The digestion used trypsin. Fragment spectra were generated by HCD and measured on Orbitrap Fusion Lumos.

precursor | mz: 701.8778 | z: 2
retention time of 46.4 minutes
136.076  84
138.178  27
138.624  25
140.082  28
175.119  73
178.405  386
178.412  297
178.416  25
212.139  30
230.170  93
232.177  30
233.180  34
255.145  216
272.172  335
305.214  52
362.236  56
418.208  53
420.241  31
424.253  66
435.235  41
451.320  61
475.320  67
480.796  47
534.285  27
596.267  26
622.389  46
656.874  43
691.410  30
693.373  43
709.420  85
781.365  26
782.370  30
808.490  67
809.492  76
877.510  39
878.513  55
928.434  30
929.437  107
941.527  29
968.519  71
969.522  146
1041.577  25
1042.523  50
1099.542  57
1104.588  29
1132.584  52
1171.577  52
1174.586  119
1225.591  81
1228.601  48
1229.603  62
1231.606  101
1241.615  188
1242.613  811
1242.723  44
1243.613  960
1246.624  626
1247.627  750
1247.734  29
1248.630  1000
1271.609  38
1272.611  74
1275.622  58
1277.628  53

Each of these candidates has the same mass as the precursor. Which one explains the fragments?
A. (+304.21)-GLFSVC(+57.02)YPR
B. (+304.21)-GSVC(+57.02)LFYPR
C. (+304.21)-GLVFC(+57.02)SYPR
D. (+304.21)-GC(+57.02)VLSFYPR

(+304.21)-GLFSVC(+57.02)YPR, option A. How many b and y ions does each candidate match? 11 for A, 5 for B, 7 for C and 5 for D.

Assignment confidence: 99%
Ions assigned: 175.119: y1; 272.172: y2; 435.235: y3; 781.365: y6; 928.434: y7; 362.236: b1; 475.320: b2; 622.389: b3; 709.420: b4; 808.490: b5; 968.519: b6; 255.145: y2-NH3; 418.208: y3-NH3; 691.410: b4-H2O; 136.076: imm. Y; 305.214: cleaved tag